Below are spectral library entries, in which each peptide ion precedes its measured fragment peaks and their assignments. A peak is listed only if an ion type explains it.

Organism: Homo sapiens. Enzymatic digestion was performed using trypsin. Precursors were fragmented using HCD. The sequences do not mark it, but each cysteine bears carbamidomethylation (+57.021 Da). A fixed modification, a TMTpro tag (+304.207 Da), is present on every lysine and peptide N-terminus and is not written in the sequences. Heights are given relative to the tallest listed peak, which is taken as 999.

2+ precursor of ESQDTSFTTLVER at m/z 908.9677
175.119 <999> <y1>
1053.556 <677> <y9>
434.258 <468> <b1>
764.376 <344> <b4>
120.081 <305> <imm. F>
1383.673 <168> <y12>
406.264 <162> <a1>
952.463 <148> <b6>
934.444 <134> <b6-18>
516.313 <123> <y4>
649.349 <118> <b3>
305.215 <115> <tag ion>
287.135 <113> <y2-17>
521.290 <113> <b2>
617.361 <106> <y5>
304.162 <102> <y2>
718.410 <98> <y6>
403.230 <97> <y3>
158.092 <97> <y1-17>
865.425 <96> <b5>
1099.524 <84> <b7>
112.087 <82> <imm. R-17>
1168.585 <81> <y10>
1151.564 <73> <y10-17>
Assignment confidence: 99%

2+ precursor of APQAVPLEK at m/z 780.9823
376.252 <999> <b1>
790.499 <995> <y4>
772.472 <389> <prec-17^2>
672.400 <369> <b4>
771.467 <327> <b5>
348.257 <302> <a1>
297.155 <267> <internal-PQA>
451.321 <261> <y1>
305.215 <209> <tag ion>
580.363 <152> <y2>
601.363 <145> <b3>
226.118 <137> <internal-PQ>
396.224 <124> <internal-PQAV>
743.474 <88> <a5>
889.566 <77> <y5>
1185.714 <74> <y8>
644.405 <64> <a4>
693.445 <43> <y3>
960.609 <36> <y6>
573.369 <35> <a3>
562.346 <30> <y2-18>
473.304 <20> <b2>
198.124 <19> <internal-PQ-28>
340.185 <18> <internal-PLE>
Assignment confidence: 99%

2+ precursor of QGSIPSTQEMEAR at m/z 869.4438
1048.469 <999> <y9>
690.410 <739> <b4>
577.326 <618> <b3>
246.156 <540> <y2>
1305.606 <489> <y12>
433.274 <416> <b1>
175.119 <412> <y1>
506.237 <333> <y4>
662.416 <292> <a4>
860.429 <264> <prec-18^2>
1031.443 <205> <y9-17>
543.239 <202> <internal-PSTQE>
305.215 <166> <tag ion>
549.332 <159> <a3>
405.278 <158> <a1>
490.294 <154> <b2>
672.399 <144> <b4-18>
158.092 <141> <y1-17>
1161.559 <123> <y10>
414.199 <109> <internal-PSTQ>
559.316 <99> <b3-18>
763.338 <96> <y6>
674.280 <92> <internal-PSTQEM>
864.386 <87> <y7>
635.278 <83> <y5>
229.129 <74> <y2-17>
951.418 <73> <y8>
1248.586 <72> <y11>
1232.640 <61> <b9>
1287.589 <55> <y12-18>
261.090 <48> <internal-EM>
Assignment confidence: 99%

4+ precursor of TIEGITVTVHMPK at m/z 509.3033
548.372 <999> <y2>
705.409 <524> <b4>
406.262 <384> <b1>
110.071 <318> <imm. H>
519.346 <309> <b2>
679.413 <213> <y3>
451.320 <190> <y1>
648.387 <175> <b3>
173.128 <171> <internal-TV-28>
338.182 <151> <internal-TVH>
269.106 <127> <internal-HM>
143.117 <111> <internal-GI-28>
201.123 <89> <internal-TV>
408.740 <87> <y4^2>
816.470 <81> <y4>
305.215 <74> <tag ion>
608.853 <67> <y8^2>
284.160 <64> <internal-TVT-18>
302.171 <59> <internal-TVT>
818.490 <57> <b5>
491.351 <56> <a2>
254.149 <52> <internal-GIT-18>
237.134 <51> <internal-VH>
501.336 <46> <b2-18>
274.690 <41> <y2^2>
437.250 <41> <internal-VTVH>
241.111 <37> <internal-HM-28>
620.395 <35> <a3>
368.176 <34> <internal-VHM>
469.221 <33> <internal-TVHM>
378.268 <32> <a1>
687.398 <29> <b4-18>
272.160 <26> <internal-GIT>
171.112 <25> <internal-GI>
187.071 <25> <internal-EG>
558.331 <24> <y7^2>
215.138 <23> <internal-IT>
458.273 <22> <y5^2>
320.170 <22> <internal-TVH-18>
209.138 <22> <internal-VH-28>
901.532 <22> <b6-18>
169.060 <22> <internal-EG-18>
Assignment confidence: 99%

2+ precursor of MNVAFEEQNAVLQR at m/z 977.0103
175.119 <999> <y1>
550.297 <484> <b2>
305.215 <463> <tag ion>
120.081 <451> <imm. F>
649.364 <426> <b3>
408.260 <275> <a1>
436.256 <270> <b1>
720.408 <257> <b4>
1304.651 <218> <y11>
621.372 <216> <a3>
849.445 <211> <b5-18>
996.511 <209> <b6>
957.505 <209> <y8>
828.461 <198> <y7>
112.087 <172> <imm. R-17>
867.472 <147> <b5>
158.092 <124> <y1-17>
Assignment confidence: 99%